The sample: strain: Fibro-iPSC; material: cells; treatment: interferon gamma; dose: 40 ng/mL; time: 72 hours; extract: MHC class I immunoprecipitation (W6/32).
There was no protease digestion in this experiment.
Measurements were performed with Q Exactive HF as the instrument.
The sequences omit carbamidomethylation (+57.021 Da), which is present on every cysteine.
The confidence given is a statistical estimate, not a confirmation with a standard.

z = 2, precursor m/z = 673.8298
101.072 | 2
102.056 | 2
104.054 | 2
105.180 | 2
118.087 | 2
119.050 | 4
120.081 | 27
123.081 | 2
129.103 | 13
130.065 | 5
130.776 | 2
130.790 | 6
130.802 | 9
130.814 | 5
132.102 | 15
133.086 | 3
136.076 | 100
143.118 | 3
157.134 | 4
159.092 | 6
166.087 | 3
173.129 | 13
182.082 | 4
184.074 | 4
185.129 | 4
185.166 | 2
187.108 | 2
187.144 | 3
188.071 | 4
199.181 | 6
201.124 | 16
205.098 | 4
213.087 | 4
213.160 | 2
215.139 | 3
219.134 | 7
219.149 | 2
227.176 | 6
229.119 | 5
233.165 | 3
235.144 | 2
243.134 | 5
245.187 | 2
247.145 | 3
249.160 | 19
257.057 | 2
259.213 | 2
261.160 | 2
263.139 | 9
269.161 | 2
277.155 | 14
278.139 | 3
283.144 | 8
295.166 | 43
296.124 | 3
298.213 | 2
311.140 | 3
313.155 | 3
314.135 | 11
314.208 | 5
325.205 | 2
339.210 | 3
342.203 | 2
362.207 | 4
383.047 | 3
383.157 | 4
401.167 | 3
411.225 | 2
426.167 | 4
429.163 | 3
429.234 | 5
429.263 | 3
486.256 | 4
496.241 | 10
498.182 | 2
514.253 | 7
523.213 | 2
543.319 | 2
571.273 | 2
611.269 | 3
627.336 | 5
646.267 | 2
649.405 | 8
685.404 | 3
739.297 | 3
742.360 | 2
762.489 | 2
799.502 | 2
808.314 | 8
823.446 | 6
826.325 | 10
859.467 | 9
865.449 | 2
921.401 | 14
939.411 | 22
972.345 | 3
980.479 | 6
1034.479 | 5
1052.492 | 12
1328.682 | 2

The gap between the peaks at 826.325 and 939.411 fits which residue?
The gap is 113.086, which matches leucine or isoleucine (L/I), residue mass 113.084.

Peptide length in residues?
The peptide is 11 residues long.

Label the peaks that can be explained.
imm F at 120.08; y1 at 132.10; imm Y at 136.08; SI-28 internal at 173.13; II-28 internal at 199.18; SI internal at 201.12; DP internal at 213.09; II internal at 227.18; y2-18 at 277.16; a2 at 283.14; y2 at 295.17; PDT-18 internal at 296.12; b2 at 311.14; PDT internal at 314.14; SII internal at 314.21; PDTS internal at 401.17; b3 at 426.17; DPDT internal at 429.16; PDTSI internal at 514.25; b4 at 523.21; PDTSII internal at 627.34; b6 at 739.30; b7-18 at 808.31; b7 at 826.33; b8-18 at 921.40; b8 at 939.41; b9-18 at 1034.48; b9 at 1052.49

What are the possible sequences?
FYDPDTSIIYL
ID confidence: confident, 99%
Alternative assignments: none in contention

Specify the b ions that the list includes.
b2, b3, b4, b6, b7, b8 and b9.

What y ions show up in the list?
y1 and y2.